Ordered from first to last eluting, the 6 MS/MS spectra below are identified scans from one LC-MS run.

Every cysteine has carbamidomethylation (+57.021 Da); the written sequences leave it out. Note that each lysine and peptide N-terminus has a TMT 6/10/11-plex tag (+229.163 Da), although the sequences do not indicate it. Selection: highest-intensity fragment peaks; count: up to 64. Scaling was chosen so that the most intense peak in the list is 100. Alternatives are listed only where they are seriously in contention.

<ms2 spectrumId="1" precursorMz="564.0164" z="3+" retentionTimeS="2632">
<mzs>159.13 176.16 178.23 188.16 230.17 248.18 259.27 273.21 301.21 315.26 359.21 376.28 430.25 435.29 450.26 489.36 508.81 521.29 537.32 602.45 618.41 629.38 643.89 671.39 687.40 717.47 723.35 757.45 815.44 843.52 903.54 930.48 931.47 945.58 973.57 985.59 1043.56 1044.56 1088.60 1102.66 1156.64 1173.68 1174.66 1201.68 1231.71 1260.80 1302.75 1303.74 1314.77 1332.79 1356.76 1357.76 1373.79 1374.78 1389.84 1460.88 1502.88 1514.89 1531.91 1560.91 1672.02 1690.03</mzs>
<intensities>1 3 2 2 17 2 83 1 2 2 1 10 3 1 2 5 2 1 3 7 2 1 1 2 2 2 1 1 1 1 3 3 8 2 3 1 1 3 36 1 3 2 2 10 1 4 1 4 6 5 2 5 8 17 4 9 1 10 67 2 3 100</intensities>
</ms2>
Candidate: AEKGEDILK
Match confidence: firm
Modifications: only the fixed ones | Molecular formula: C67[13C]12H135N14[15N]3O22 | Error: -0.4 ppm | Protein match: Aminopeptidase AmpS (ampS, P39762) | Location: 294-302
Interpreted peaks:
cleaved tag 230.17
a1 273.21
b1 301.21
y1 376.28
b2 430.25
y2 489.36
y3 602.45
y4 717.47
y6 903.54
a5 945.58
b5 973.57
b6 1088.60
b7 1201.68
y7 1260.80
b8 1314.77
y8 1389.84
p 1690.03

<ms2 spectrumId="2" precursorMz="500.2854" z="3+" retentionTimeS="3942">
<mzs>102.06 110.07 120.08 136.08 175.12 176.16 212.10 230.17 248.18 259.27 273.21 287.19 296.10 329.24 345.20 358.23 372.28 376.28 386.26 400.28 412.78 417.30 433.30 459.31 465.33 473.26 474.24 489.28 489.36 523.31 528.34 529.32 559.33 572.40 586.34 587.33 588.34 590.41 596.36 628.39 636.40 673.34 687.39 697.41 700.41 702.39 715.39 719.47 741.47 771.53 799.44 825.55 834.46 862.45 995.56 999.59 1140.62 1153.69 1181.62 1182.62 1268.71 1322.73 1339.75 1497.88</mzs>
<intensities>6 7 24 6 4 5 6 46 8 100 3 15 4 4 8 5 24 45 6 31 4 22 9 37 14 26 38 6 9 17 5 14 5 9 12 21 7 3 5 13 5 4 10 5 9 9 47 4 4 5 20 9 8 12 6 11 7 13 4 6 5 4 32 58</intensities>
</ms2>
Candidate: EDIIPNVNISR
Match confidence: good
Modifications: only the fixed ones | Molecular formula: C62[13C]4H112N17[15N]O21 | Error: -0.7 ppm | Protein match: Surfactin synthase subunit 2 (srfAB, Q04747) | Location: 3395-3405
Interpreted peaks:
E immonium 102.06
y1 175.12
cleaved tag 230.17
b2 474.24
y4 489.28
a3 559.33
b3 587.33
y5 588.34
b4 700.41
y6 702.39
y7 799.44
Another precursor seems to contribute: QDLEFIM[Oxidation]K, 3+, precursor 499.95. Ions: y1 376.28, b2 473.26, y2 523.31, b3 586.34, y3 636.40, b4 715.39, b5 862.45, y7 1140.62

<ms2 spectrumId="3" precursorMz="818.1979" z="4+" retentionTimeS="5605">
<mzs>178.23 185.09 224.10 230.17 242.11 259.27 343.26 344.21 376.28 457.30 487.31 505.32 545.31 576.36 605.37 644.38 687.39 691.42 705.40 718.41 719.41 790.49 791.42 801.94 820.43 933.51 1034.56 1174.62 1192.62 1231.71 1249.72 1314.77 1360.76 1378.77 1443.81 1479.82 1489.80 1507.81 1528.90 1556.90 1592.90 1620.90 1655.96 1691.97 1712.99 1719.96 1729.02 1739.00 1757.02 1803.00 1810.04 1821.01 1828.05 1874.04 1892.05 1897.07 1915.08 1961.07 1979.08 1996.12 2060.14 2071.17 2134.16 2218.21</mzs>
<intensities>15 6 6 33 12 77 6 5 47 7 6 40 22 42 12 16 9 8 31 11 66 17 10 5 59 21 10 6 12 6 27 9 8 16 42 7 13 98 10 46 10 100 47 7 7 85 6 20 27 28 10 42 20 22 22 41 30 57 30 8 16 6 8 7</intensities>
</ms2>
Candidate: ISDVM[Oxidation]TKEELVTASVGTTLDEAEK
Match confidence: firm
Modifications: oxidation on M5 | Molecular formula: C132[13C]12H244N29[15N]3O50S | Error: +1.7 ppm | Protein match: Inosine-5'-monophosphate dehydrogenase (guaB, P21879) | Location: 153-176
Interpreted peaks:
cleaved tag 230.17
b1 343.26
y1 376.28
y2-H2O 487.31
y2 505.32
b3 545.31
y3 576.36
b4 644.38
y4-H2O 687.39
y4 705.40
b5 791.42
b10-H2O 2+ 801.94
y5 820.43
y6 933.51
y7 1034.56
y9-H2O 1174.62
y9 1192.62
b7-H2O 1231.71
b7 1249.72
b8-CH4SO 1314.77
b8-H2O 1360.76
b8 1378.77
b9-CH4SO 1443.81
a9 1479.82
b9-H2O 1489.80
b9 1507.81
b10-CH4SO 1556.90
a10 1592.90
b10 1620.90
b11-CH4SO 1655.96
a11 1691.97
b11 1719.96
b12-CH4SO 1757.02
b12-H2O 1803.00
b12 1821.01
b13-CH4SO 1828.05
b13-H2O 1874.04
b13 1892.05
b14-CH4SO 1915.08
b14-H2O 1961.07
b14 1979.08
b15-H2O 2060.14
b16-CH4SO 2071.17
b17-H2O 2218.21

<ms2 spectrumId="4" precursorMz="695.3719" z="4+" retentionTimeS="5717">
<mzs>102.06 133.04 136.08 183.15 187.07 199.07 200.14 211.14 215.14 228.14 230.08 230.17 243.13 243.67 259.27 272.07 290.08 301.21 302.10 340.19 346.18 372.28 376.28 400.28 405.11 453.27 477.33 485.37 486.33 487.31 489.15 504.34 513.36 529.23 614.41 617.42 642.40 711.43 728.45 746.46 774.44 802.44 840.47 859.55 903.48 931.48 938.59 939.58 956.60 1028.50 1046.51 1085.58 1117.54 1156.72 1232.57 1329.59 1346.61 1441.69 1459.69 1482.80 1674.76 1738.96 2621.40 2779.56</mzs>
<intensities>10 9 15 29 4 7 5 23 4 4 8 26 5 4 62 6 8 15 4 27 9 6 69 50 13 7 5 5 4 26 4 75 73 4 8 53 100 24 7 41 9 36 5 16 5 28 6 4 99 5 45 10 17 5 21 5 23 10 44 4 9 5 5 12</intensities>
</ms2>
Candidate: AVIECEDADNLYSIPLELQK
Match confidence: firm
Modifications: only the fixed ones | Molecular formula: C117[13C]8H202N26[15N]2O40S | Error: +0.8 ppm | Protein match: CTP synthase (pyrG, P13242) | Location: 235-254
Interpreted peaks:
E immonium 102.06
C(cam) immonium 133.04
Y immonium 136.08
internal IP-CO 183.15
internal DA 187.07
internal NL-CO 200.14
internal IP 211.14
internal IE-CO 215.14
internal NL 228.14
internal DN 230.08
cleaved tag 230.17
internal IE 243.13
internal EC-H2O 272.07
internal EC 290.08
b1 301.21
internal DAD 302.10
internal PLE 340.19
a2 372.28
y1 376.28
b2 400.28
internal CED 405.11
internal IPLE 453.27
a3 485.37
y2-H2O 486.33
y2-NH3 487.31
y2 504.34
b3 513.36
a4 614.41
y3 617.42
b4 642.40
y4-H2O 728.45
y4 746.46
a5 774.44
b5 802.44
y5 859.55
a6 903.48
b6 931.48
y6-H2O 938.59
y6-NH3 939.58
y6 956.60
b7-H2O 1028.50
b7 1046.51
b8 1117.54
y8 1156.72
b9 1232.57
b10-NH3 1329.59
b10 1346.61
b11-H2O 1441.69
b11 1459.69

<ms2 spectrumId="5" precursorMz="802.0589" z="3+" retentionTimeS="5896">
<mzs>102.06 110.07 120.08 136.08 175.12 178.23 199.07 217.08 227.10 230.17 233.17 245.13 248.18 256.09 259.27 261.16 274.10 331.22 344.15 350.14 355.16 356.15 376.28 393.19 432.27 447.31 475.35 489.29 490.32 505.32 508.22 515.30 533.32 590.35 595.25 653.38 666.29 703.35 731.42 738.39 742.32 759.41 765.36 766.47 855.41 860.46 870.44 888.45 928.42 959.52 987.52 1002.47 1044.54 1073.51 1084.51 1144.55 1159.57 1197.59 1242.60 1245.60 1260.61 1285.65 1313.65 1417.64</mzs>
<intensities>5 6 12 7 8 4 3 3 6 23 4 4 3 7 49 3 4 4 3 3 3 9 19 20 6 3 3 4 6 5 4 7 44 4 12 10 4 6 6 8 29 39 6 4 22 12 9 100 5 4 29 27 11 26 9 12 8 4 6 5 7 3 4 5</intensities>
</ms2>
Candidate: TTTPEEVGDTAAFLFSDMSR
Match confidence: firm
Modifications: only the fixed ones | Molecular formula: C101[13C]4H163N24[15N]O37S | Error: +3.4 ppm | Protein match: Enoyl-[acyl-carrier-protein] reductase [NADH] FabI (fabI, P54616) | Location: 221-240
Interpreted peaks:
E immonium 102.06
F immonium 120.08
y1 175.12
internal DT-H2O 199.07
internal DT 217.08
internal PE 227.10
cleaved tag 230.17
internal FL-CO 233.17
y2-NH3 245.13
internal GDT-H2O 256.09
internal FL 261.16
internal GDT 274.10
b1 331.22
internal FSD 350.14
internal PEE 356.15
y3 393.19
b2 432.27
a3 505.32
y4 508.22
b3-H2O 515.30
b3 533.32
y5 595.25
a5 731.42
y6 742.32
b5 759.41
y7 855.41
a6 860.46
b6-H2O 870.44
b6 888.45
a7 959.52
b7 987.52
y8 1002.47
b8 1044.54
y9 1073.51
y10 1144.55
b9 1159.57
b10-H2O 1242.60
y11 1245.60
b10 1260.61
b11-H2O 1313.65
y13 1417.64

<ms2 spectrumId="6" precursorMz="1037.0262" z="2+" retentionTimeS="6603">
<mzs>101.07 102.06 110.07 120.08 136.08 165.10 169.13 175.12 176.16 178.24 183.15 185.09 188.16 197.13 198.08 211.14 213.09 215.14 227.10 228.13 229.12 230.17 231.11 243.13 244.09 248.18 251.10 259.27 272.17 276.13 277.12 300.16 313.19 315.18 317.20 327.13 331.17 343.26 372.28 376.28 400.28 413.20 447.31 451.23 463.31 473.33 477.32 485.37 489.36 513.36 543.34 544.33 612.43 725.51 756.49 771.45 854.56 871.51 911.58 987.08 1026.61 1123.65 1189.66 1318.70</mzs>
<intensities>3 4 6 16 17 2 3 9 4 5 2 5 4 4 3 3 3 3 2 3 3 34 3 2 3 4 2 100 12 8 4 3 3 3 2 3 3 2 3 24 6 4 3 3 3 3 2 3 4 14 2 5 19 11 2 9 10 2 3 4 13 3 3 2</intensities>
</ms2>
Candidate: GILVLEGDYEAGDAFQF
Match confidence: firm
Modifications: only the fixed ones | Molecular formula: C93[13C]4H142N19[15N]O30 | Error: +3.5 ppm | Protein match: Putative tRNA-binding protein YtpR (ytpR, O34943) | Location: 185-201
Interpreted peaks:
Q immonium 101.07
E immonium 102.06
F immonium 120.08
Y immonium 136.08
cleaved tag 230.17
internal AGD 244.09
y2-H2O 276.13
y2-NH3 277.12
internal LEG 300.16
a2 372.28
b2 400.28
a3 485.37
b3 513.36
b4 612.43
b5 725.51
b6 854.56
b7 911.58
b8 1026.61
b9 1189.66
b10 1318.70

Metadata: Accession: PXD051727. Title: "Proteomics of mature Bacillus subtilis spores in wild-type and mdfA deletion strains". organism=Bacillus subtilis PY79. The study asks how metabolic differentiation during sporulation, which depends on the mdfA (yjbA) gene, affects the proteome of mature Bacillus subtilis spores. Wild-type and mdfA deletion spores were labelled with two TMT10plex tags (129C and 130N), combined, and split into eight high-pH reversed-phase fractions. Experimental condition: strain: PY79; material: mature spores; extract: high pH reversed-phase peptide fraction; fraction: 3. Digestion enzyme: trypsin. The instrument used was Orbitrap Fusion.